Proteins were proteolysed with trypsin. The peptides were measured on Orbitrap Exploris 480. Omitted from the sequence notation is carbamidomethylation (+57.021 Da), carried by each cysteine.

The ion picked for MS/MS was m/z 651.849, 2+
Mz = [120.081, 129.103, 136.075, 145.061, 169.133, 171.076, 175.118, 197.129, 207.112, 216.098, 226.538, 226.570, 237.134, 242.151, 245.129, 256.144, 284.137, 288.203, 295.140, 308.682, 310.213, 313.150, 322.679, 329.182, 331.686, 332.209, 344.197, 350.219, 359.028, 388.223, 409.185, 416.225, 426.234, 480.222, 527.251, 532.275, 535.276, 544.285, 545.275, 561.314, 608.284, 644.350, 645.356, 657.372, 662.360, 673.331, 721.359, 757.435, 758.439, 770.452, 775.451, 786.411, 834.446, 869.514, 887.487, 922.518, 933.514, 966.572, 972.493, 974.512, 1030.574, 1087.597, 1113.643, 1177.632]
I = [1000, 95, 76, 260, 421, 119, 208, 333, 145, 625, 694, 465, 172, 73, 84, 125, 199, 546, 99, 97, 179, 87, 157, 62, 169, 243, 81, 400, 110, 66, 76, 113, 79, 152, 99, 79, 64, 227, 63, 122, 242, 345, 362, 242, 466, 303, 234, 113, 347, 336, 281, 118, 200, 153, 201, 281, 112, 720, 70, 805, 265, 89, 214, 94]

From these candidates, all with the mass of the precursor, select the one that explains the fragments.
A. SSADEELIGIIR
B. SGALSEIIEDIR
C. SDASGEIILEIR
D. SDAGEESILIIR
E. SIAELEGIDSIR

The answer is B.

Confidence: near certain
Fragment ions: y1 175.118, y2 288.203, y4 532.275, y5 645.356, y6 758.439, y7 887.487, y8 974.512, y9 1087.597, b2 145.061, b3 216.098, b4 329.182, GAL internal 242.151
Probably mixed in: HVLPNTIFPVLIQASM(ox)R/3 at m/z 651.36, with b2 237.134, b3 350.219, y3 409.185, y4 480.222, b5 561.314, y5 608.284, b6 662.360, y7 834.446, b8 922.518, y8 933.514, y9 1030.574, y10 1177.632